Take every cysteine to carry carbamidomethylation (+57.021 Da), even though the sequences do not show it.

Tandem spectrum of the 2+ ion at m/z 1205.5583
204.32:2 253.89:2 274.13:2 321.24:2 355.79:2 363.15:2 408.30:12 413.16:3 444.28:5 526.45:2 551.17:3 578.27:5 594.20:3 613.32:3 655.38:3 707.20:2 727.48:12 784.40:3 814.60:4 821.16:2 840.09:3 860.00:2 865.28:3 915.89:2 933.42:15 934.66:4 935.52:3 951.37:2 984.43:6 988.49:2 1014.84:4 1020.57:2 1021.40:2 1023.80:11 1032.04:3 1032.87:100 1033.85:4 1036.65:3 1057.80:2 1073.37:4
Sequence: SMKPPGGESSDLFGSPEEGISSSK
Estimated confidence: 99%
Modified residues: none; Calculated monoisotopic mass: 2409.1006 Da; Mass error: +0.6 ppm; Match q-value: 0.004; Taxon: Mus musculus; Residues the ladder does not order: S1-K3, P5-G7, S9-D11, L12-G14, P16-E18, G19-I20, S22-K24
Assignments:
ion	m/z
y3	321.24
y4	408.30
y6	578.27
y9	933.42
y10	1020.57
y21++	1032.87
b4	444.28
b7	655.38
b8	784.40
b11	1073.37
y21-H2O++	1023.80

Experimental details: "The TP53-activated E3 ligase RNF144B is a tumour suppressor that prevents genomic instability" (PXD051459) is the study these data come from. Origin (species): Mus musculus. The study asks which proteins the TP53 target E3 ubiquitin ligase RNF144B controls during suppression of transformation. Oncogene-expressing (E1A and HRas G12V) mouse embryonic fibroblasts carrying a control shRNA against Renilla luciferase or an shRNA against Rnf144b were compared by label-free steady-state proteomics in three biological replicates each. Recorded for this sample: material: oncogene-expressing (E1A, HRas G12V) mouse embryonic fibroblasts; genotype: Rnf144b knockdown (shRNA); medium: DMEM with 10% FBS. Digested with trypsin. Spectra were acquired by HCD fragmentation; the instrument was Orbitrap Eclipse. Fragment m/z values are accurate only to about 0.5.